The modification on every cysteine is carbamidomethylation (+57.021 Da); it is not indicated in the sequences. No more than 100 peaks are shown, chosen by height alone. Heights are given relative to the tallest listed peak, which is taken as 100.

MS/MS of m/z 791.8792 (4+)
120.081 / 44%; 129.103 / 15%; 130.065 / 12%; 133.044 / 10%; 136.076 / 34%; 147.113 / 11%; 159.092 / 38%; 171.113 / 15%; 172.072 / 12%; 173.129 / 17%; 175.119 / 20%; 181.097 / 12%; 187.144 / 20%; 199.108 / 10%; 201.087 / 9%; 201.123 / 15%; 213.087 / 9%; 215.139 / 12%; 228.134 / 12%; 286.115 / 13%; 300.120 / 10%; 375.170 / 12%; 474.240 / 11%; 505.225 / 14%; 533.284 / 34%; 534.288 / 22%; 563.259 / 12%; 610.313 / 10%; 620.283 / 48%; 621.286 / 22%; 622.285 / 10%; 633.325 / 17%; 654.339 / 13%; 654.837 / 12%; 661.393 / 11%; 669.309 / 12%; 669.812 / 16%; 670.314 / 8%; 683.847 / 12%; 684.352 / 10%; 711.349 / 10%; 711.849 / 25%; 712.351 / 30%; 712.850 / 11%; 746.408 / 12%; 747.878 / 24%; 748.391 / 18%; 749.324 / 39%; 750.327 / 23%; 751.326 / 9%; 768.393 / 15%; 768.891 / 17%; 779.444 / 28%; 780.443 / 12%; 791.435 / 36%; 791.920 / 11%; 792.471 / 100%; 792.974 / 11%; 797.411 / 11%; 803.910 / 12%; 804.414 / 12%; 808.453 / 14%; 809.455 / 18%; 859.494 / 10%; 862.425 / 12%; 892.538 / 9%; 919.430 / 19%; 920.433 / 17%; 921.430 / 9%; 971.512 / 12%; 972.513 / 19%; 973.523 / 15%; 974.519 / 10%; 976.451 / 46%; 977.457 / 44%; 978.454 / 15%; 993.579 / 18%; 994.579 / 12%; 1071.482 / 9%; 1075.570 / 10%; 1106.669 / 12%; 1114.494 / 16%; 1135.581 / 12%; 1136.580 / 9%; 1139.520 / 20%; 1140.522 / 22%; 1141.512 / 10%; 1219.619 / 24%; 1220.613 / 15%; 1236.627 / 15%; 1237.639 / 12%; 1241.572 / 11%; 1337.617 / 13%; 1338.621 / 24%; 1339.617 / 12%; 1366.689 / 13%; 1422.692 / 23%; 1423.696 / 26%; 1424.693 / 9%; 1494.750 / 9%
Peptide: NGNIYTHEGQWAAEVGAFGSTDLLKDQDK (0.99)
Modifications: none
Chemical formula: C138H206N38O48
Calculated monoisotopic mass: 3163.4847 Da
Species: Vibrio cholerae
Observed mass: 3163.488 Da
Residues whose order the peaks leave open: N1-G2, I4-Q10, W11-E14, G16-A17, G19-S20, T21-D22, D26-D28
What each peak is:
120.081: Imm-F
129.103: y1-H2O
136.076: Imm-Y
147.113: y1
159.092: Imm-W
172.072: b2
228.134: int. VGA
286.115: b3
505.225: y4
610.313: y11^2+
633.325: y5
683.847: y12^2+
684.352: y12^2+ isotope
746.408: y6
747.878: y14^2+
797.411: y15^2+
859.494: y7
1075.570: y9
1114.494: b10
1219.619: y11
1220.613: y11 isotope
1366.689: y12
1494.750: y14

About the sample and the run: The sample was prepared from Vibrio cholerae O1 biovar El Tor str. N16961. The protease here was trypsin. The data come from Orbitrap Fusion Lumos.